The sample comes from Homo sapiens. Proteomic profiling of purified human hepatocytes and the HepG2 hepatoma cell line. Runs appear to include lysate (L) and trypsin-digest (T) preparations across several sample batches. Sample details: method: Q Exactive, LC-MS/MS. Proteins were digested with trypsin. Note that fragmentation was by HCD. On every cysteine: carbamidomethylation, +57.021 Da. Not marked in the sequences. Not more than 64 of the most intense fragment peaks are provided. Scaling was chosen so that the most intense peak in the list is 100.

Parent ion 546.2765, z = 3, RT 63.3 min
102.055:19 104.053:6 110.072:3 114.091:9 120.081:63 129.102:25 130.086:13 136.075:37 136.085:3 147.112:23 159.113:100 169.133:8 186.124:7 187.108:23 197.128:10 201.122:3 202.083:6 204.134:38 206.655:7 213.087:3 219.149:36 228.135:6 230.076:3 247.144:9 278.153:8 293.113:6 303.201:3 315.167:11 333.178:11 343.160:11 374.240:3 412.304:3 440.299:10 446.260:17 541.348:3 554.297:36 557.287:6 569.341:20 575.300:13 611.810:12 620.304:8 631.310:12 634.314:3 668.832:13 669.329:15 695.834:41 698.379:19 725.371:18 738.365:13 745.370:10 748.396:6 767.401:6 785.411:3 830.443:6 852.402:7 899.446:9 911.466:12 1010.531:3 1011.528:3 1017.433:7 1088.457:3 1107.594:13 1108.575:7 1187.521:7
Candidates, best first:
#1 SVIN(deam)DPVYKENVMK | likely, 70%
#2 SVINDPVYKENVMK as its M+1 isotope | unlikely, 15%
A deamidated peptide is hard to tell from a heavier isotope of the unmodified one.
Organism: Homo sapiens
Neutral mass: 1635.808 Da
Peak annotations, taking the likeliest candidate: imm. E at 102.055 | imm. M at 104.053 | y1-H2O at 129.102 | y1-NH3 at 130.086 | imm. Y at 136.075 | y1 at 147.112 | a2 at 159.113 | b2 at 187.108 | y2 at 278.153 | ENV internal at 343.160 | y9++ at 554.297 | y10++ at 611.810 | y5 at 620.304 | y11++ at 669.329 | y6 at 748.396 | y7 at 911.466 | y8 at 1010.531 | y8 M+1 at 1011.528 | y9 at 1107.594
Likely co-fragmented peptide: VRALEESNYELEGK, 3+, precursor 546.28. Ions: y2 at 204.134 | y3 at 333.178 | b4 at 440.299 | y4 at 446.260 | b5 at 569.341 | y5 at 575.300 | b6 at 698.379 | y6 at 738.365 | b7 at 785.411